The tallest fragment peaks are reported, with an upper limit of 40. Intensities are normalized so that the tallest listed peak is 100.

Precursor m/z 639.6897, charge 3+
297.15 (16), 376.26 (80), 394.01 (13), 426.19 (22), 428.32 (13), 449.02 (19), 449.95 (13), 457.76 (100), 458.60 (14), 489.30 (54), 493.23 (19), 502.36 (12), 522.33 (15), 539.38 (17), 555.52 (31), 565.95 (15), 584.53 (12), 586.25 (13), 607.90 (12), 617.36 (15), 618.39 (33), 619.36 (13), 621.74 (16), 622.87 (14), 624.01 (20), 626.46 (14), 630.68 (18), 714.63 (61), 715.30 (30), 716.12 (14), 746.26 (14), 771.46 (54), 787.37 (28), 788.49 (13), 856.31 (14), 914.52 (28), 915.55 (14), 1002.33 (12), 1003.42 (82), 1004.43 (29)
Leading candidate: [TMT6plex]-SLDEISQ[Deamidated]PAQELK[TMT6plex]
Estimated probability: 98%
PTMs: a TMT 6/10/11-plex tag on the N-terminus, deamidation on Q7 and a TMT 6/10/11-plex tag on K13 | Formula: C78[13C]8H143N17[15N]2O29 | Mass error: -1.8 ppm | Share of listed intensity explained: 65% | From protein: Collagen alpha-3(VI) chain (COL6A3, P12111) | Location: 561-573
Fragment assignments: 457.76 = y6++; 1003.42 = b7; 376.26 = y1; 714.63 = b11++; 489.30 = y2; 771.46 = b12++; 618.39 = y3; 1004.43 = b7 isotope; 914.52 = y6; 787.37 = b5; 493.23 = b7-H2O++; 522.33 = y7++; 565.95 = y8++; 915.55 = y6 isotope; 788.49 = b5 isotope; 619.36 = y3 isotope; 586.25 = b9++; 502.36 = b7++

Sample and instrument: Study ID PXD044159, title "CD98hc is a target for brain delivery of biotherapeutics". Origin (species): Homo sapiens. The protease used was trypsin. Mass spectrometer Orbitrap Fusion, fragmentation CID. Fragment m/z values are accurate only to about 0.5.